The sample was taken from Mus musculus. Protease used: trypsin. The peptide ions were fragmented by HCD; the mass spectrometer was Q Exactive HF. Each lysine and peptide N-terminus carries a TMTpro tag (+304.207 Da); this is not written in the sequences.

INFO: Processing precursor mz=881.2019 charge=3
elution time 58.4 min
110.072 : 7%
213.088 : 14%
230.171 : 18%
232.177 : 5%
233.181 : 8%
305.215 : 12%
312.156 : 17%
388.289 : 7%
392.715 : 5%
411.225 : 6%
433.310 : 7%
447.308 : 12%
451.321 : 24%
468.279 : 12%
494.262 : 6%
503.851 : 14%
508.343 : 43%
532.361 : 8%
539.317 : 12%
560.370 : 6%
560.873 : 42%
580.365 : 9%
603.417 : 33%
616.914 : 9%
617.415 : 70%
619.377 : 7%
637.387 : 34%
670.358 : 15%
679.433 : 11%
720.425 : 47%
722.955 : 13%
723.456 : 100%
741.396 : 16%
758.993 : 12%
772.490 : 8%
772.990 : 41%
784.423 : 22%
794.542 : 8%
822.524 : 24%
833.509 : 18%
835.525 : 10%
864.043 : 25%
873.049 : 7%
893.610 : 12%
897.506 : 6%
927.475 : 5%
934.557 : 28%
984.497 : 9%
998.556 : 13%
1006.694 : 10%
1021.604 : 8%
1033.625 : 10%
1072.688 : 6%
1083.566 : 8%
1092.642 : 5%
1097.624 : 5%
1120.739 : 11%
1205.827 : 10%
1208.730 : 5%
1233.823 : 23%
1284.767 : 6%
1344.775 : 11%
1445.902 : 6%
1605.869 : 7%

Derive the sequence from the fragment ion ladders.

The neutral mass is 2640.584 Da for the 3+ precursor at m/z 881.2019.

Starting from water plus a proton (19.018), the y series reads from the C-terminus:
y1 451.321: +432.303 = K(+304.21)
y2 508.343: +57.022 = G
y3 637.387: +129.044 = E
y4 784.423: +147.036 = M(+15.99)
y5 897.506: +113.083 = L/I
y6 998.556: +101.050 = T
y7 1097.624: +99.068 = V
Spacing between the final y ion and MH+: 1543.97 = a stretch that the mass alone does not identify

The b series is read from the N-terminus and starts from a proton (1.007):
b2 794.542: +793.535 = a gap consistent with G + K(+304.21), after taking off the terminal +304.21
b3 893.610: +99.068 = V
b4 1006.694: +113.084 = L/I
b(n) 1120.739: +114.045 = a mass that would fit N, or G + G
b(n) 1233.823: +113.084 = L/I
b(n) 1445.902: +212.079 = a gap consistent with D + P

Joining the ladders at b 1445.902 and y 1097.624: 99.07 = V

Sequence with mass gaps: <gap 793.535>VL<gap 114.045>L<gap 212.079>VVTLM(ox)EGK. Leu and Ile weigh the same, so both are written L.

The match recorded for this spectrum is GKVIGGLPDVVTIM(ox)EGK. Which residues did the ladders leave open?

793.535: (tmtpro)-GK(tmtpro), 793.531 by calculation
114.045: GG, 114.043 by calculation
212.079: PD, 212.080 by calculation
Calculated mass 2640.571 Da; observed 2640.584 Da.

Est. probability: 0.99
Assigned peaks:
213.088  internal PD
305.215  whole tag
312.156  internal PDV
392.715  y4²⁺
411.225  internal PDVV
433.310  y1-H2O
447.308  b3²⁺
451.321  y1
503.851  b4²⁺
508.343  y2
532.361  b5²⁺
560.873  b6²⁺
617.415  b7²⁺
619.377  y3-H2O
637.387  y3
720.425  y4-CH4SO
723.456  b9²⁺
772.990  b10²⁺
784.423  y4
794.542  b2
822.524  b11²⁺
833.509  y5-CH4SO
864.043  b12-H2O²⁺
873.049  b12²⁺
893.610  b3
897.506  y5
934.557  y6-CH4SO
998.556  y6
1006.694  b4
1033.625  y7-CH4SO
1097.624  y7
1120.739  b6
1205.827  a7
1233.823  b7
1344.775  y10-CH4SO
1445.902  b9
Further peaks fit a co-eluting peptide: YAMAWGVVEK/2 at m/z 881.50, with b2 539.317, y2 580.365, b3 670.358, y3 679.433, b4 741.396, y5 835.525, b5 927.475, b6 984.497, y6 1021.604, b7 1083.566, y7 1092.642